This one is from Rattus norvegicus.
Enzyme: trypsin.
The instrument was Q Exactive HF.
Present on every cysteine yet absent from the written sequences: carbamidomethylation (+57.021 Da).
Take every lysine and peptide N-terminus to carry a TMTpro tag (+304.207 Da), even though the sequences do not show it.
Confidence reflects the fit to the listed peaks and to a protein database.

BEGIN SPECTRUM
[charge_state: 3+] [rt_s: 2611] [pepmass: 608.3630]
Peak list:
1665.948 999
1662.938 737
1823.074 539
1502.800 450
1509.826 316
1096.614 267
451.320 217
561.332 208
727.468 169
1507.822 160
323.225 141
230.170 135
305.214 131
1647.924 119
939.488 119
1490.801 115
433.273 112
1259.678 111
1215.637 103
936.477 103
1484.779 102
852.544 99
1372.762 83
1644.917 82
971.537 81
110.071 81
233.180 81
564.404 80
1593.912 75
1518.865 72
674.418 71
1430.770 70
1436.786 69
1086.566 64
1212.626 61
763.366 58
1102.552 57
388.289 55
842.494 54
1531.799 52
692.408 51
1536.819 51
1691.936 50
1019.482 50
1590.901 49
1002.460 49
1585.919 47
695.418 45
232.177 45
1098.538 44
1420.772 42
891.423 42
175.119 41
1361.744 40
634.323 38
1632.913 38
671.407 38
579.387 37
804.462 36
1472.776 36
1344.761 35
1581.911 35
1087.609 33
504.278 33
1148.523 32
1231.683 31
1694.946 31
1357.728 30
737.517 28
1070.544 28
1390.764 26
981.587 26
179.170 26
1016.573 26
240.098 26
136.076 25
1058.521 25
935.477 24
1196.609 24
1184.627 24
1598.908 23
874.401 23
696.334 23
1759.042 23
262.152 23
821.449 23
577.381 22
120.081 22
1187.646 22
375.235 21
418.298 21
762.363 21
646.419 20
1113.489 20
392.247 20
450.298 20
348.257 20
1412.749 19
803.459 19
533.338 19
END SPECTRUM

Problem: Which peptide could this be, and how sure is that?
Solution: {"KDEDYLK": 0.99}

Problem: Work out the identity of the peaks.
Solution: 1823.074 [prec] | 1096.614 [b4] | 451.320 [y1] | 727.468 [y3] | 305.214 [tag ion] | 1259.678 [b5] | 852.544 [b2] | 1372.762 [b6] | 971.537 [y5] | 564.404 [y2] | 1086.566 [y6] | 842.494 [y4] | 1344.761 [a6] | 1231.683 [a5] | 737.517 [b1] | 981.587 [b3] | 136.076 [immonium Y]

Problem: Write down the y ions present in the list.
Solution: y1, y2, y3, y4, y5 and y6.

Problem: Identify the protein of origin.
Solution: Rho GTPase-activating protein 20 (Arhgap20, Q6REY9), residues 738 to 744.